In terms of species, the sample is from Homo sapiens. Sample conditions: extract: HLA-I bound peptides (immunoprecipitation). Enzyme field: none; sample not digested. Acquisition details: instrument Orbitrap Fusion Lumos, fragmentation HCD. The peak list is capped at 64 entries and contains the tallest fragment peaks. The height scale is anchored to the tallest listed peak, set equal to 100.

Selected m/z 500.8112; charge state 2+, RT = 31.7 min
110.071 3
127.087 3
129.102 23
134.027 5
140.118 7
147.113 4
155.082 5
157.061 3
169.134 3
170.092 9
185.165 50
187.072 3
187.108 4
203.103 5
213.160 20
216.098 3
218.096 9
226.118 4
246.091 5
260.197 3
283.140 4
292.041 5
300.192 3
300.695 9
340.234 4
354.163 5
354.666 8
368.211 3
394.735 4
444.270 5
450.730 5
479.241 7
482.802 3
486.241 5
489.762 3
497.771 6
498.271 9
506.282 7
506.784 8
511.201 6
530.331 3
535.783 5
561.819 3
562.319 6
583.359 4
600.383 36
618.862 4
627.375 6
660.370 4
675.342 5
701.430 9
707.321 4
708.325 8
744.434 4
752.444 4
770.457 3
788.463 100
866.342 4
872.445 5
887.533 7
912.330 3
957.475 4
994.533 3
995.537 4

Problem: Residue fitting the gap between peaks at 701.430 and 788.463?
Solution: A gap of 87.033 fits serine (S), residue mass 87.032.

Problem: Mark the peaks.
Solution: 788.463 = y7+, 185.165 = a2+, 600.383 = y5+, 129.102 = y1-H2O+, 213.160 = b2+, 701.430 = y6+, 300.695 = y5++, 887.533 = y8+, 444.270 = y8++, 394.735 = y7++, 583.359 = y5-NH3+, 147.113 = y1+, 187.108 = VS internal, 770.457 = y7-H2O+, 300.192 = b3+

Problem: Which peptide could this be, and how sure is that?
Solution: LVSTPVRTK - 99%

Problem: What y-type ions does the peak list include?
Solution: y1, y5, y6, y7 and y8.

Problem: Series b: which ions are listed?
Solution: b2 and b3.

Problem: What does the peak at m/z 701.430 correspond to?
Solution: The peak at m/z 701.430 belongs to y6+, i.e. the last 6 residues (TPVRTK), charge 1+.

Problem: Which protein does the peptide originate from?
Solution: Nuclear receptor corepressor 1 (NCOR1, O75376), residues 2088 to 2096.